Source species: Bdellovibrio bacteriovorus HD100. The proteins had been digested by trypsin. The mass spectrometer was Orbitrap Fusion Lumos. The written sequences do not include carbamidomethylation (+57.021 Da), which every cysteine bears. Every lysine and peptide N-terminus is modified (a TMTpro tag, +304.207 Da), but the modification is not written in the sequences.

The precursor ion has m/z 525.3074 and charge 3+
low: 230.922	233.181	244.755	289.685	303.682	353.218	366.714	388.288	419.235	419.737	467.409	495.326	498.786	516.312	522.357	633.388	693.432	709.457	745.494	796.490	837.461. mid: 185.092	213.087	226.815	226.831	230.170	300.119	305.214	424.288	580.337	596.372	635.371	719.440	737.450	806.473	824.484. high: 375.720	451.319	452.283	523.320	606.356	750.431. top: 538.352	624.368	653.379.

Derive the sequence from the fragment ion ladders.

The neutral mass is 1572.900 Da for the 3+ precursor at m/z 525.3074.

y series (read from the C-terminus; start 19.018, water plus a proton):
y1 451.319: +432.301 = K(+304.21)
y2 538.352: +87.033 = S
y3 653.379: +115.027 = D
y4 750.431: +97.052 = P
y5 837.461: +87.030 = S
MH+ exceeds the last y ion by 736.45, corresponding to a gap, not read here

From the N-terminus, the b series, with one proton (1.007) as its origin:
b1 452.283: +451.276 = F with the terminal +304.21
b2 523.320: +71.037 = A
b3 624.368: +101.048 = T
b4 737.450: +113.082 = L/I
b5 824.484: +87.034 = S

The assignment is FATLSPDSK, and calculation gives its mass as 1572.901 Da. The ladders do not distinguish L from I.

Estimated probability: 99%
Peak identities: 624.368 -> b(3), 653.379 -> y(3), 538.352 -> y(2), 606.356 -> b(3)-18, 523.320 -> b(2), 375.720 -> y(4)^2, 451.319 -> y(1), 750.431 -> y(4), 452.283 -> b(1), 737.450 -> b(4), 213.087 -> int. PD, 824.484 -> b(5), 185.092 -> int. SP, 596.372 -> a(3), 305.214 -> cleaved tag, 635.371 -> y(3)-18, 300.119 -> int. SPD, 719.440 -> b(4)-18, 424.288 -> a(1), 806.473 -> b(5)-18, 366.714 -> y(4)-18^2, 709.457 -> a(4), 837.461 -> y(5), 796.490 -> a(5), 419.235 -> y(5)^2, 495.326 -> a(2)